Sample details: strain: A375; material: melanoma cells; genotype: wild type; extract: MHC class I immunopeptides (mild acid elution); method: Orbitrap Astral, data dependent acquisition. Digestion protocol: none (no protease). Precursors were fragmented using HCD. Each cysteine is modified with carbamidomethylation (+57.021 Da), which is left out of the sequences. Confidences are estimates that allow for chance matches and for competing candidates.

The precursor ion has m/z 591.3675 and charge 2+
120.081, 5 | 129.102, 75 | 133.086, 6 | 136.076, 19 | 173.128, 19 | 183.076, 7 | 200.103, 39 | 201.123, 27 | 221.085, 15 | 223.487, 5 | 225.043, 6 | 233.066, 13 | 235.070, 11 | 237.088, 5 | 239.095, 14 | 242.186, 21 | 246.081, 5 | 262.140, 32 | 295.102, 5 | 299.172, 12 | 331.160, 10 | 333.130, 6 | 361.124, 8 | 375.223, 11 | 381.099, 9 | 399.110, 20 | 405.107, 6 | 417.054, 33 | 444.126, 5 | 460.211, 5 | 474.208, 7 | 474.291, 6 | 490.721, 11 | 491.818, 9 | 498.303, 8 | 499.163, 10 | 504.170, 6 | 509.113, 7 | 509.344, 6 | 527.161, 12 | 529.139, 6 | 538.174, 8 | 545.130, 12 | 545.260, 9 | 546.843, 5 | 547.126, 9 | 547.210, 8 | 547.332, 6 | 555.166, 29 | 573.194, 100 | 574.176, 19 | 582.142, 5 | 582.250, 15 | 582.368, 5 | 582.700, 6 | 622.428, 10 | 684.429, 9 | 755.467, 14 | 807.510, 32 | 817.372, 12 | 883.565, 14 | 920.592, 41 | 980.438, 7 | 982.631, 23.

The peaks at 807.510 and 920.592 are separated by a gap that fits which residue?
It works out to 113.082, which fits leucine or isoleucine (L/I) (residue mass 113.084).

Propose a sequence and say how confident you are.
1. AQVKAPLVLKD, 99%

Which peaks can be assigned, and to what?
mz,ion
262.140,y2
375.223,y3
474.291,y4
684.429,y6
755.467,y7
883.565,y8
982.631,y9
491.818,y9++
200.103,b2
299.172,b3
498.303,b5
807.510,b8
920.592,b9
546.843,y10-H2O++
547.332,y10-NH3++
183.076,b2-NH3